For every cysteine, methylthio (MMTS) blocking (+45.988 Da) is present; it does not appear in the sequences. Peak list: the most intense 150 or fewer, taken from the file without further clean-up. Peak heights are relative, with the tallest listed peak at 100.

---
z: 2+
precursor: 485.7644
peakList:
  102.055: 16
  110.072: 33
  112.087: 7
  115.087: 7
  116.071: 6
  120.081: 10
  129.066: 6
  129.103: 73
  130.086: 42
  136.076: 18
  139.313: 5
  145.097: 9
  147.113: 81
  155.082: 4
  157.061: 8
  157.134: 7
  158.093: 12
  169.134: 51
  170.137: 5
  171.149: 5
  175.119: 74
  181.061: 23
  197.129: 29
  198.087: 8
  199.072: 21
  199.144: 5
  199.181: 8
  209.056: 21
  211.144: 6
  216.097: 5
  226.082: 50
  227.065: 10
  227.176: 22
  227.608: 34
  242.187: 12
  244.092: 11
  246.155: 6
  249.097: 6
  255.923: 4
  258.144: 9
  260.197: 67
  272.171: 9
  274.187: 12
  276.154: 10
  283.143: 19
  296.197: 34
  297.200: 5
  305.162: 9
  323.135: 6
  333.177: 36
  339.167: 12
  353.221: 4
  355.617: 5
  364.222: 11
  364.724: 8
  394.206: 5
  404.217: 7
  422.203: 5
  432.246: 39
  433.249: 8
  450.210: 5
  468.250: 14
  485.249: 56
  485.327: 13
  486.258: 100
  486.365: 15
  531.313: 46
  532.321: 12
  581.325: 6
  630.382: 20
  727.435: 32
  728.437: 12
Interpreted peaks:
- y1, 147.113
- y1-H2O, 129.103
- b2-H2O, 226.082
- y5, 531.313
- y1-NH3, 130.086
- y4, 432.246
- y3, 333.177
- PVV internal, 296.197
- y7, 727.435
- y6, 630.382
- a1, 102.055
- y5 isotope, 532.321
- y7 isotope, 728.437
- b2, 244.092
- y7++, 364.222
- y2, 276.154
- b2-NH3, 227.065
- y2-H2O, 258.144
- y7++ isotope, 364.724
- y4 isotope, 433.249
- b3-H2O, 323.135
- PVVVGE internal, 581.325
- a2, 216.097
- b4-H2O, 422.203
- PVV internal isotope, 297.200
ID: ENPVVVGEK (prob. 99%)
PTMs: none | Molecular formula: C42H71N11O15 | Calculated mass: 969.5131 Da | Precursor error: +1.2 ppm | Matched intensity: 42% | Bond coverage: 7 of 8 | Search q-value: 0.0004 | Protein: AN1-type zinc finger protein 6 (ZFAND6, Q6FIF0) | Protein's organism: Homo sapiens | Precursor neutral mass: 969.514 Da | Order taken from the database: E1-N2

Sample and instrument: Sample organism: Homo sapiens. Experimental condition: strain: HEK293T; material: whole-cell lysate; extract: none (whole-cell digest); pool: Control-PEROXO and HA-PEROXO cells combined, high pH fractionated. enzyme=trypsin. Instrument | Q Exactive HF-X.